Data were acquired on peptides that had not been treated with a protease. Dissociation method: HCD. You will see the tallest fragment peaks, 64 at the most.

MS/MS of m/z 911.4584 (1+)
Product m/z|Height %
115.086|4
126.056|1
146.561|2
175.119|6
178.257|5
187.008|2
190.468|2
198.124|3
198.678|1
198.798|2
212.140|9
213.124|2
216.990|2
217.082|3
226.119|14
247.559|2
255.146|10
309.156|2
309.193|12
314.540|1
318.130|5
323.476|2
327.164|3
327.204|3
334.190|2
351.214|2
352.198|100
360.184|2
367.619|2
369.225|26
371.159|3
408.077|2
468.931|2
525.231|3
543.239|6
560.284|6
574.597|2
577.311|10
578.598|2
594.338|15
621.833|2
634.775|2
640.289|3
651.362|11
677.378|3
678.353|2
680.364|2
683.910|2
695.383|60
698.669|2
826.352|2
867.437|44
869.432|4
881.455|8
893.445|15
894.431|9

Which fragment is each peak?
y1 +R 175.12
y3 +PP 369.23
y5 +PQ 594.34
y6 +T 695.38
b2 +SE 217.08
b3 +T 318.13
b5 +PQ 543.24
b6 +P 640.29
y3-18 351.21
y5-17 577.31
y6-18 677.38
y6-17 678.35
b5-18 525.23
prec-18 893.45
prec-17 894.43
internal-TPQ-18 309.16
internal-TPQ 327.16

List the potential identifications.
SETPQPPR - 99%

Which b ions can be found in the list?
b2, b3, b5 and b6.

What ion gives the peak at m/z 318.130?
The peak at m/z 318.130 is the ion b3, which here means the first 3 residues (SET), charge 1+.

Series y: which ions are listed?
y1, y3, y5 and y6.

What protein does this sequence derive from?
Mortality factor 4-like protein 1 (MORF4L1, Q9UBU8), residues 166 to 173.